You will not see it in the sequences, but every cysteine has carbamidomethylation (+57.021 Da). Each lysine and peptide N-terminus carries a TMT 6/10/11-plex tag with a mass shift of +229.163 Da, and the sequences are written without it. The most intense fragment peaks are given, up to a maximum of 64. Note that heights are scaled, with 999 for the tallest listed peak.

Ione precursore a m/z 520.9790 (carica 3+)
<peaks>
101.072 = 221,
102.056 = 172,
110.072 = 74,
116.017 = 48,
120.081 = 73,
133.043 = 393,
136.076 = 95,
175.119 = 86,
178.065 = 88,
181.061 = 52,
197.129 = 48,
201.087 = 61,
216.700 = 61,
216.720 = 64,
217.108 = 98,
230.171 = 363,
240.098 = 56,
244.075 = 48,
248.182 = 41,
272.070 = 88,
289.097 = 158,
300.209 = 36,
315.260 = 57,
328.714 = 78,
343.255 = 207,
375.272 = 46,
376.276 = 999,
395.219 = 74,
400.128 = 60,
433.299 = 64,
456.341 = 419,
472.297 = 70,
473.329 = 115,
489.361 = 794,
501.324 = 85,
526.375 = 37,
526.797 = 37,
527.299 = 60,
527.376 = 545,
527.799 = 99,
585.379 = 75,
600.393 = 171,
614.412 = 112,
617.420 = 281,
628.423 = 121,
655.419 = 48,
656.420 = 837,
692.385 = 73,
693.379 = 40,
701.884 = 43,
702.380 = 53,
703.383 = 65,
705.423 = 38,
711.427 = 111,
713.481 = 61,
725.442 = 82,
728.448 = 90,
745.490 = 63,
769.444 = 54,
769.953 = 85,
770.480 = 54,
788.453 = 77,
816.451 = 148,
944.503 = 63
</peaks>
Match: LIAECQQLK
Assignment confidence: very high, 99%
Runners-up: none
Calculated monoisotopic mass: 1559.9111 Da
Mass error: +2.6 ppm
Source protein: Serine/threonine-protein kinase SIK3 (Sik3, M0RD40)
Residues: 329-337
Protein's organism: Rattus norvegicus
Ions assigned:
376.276 → y1
489.361 → y2
617.420 → y3
343.255 → b1
456.341 → b2
527.376 → b3
656.420 → b4
816.451 → b5
944.503 → b6
600.393 → y3-NH3
728.448 → y4-NH3
315.260 → a1
628.423 → a4
788.453 → a5
201.087 → AE internal
289.097 → CQ internal
101.072 → imm. Q
102.056 → imm. E
133.043 → imm. C(cam)
230.171 → whole tag

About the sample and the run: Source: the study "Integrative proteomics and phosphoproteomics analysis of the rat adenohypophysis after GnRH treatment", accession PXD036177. The biological source of the sample is Rattus norvegicus. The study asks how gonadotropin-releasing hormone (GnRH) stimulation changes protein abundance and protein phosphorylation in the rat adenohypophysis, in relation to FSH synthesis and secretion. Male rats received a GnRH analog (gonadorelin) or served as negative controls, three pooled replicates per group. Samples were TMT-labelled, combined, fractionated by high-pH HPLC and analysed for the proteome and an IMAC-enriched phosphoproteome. Recorded for this sample: material: adenohypophysis; multiplexed conditions: negative control and GnRH (gonadorelin) treated. Digestion of the proteins employed trypsin. Fragmentation by HCD; spectra measured on Q Exactive HF.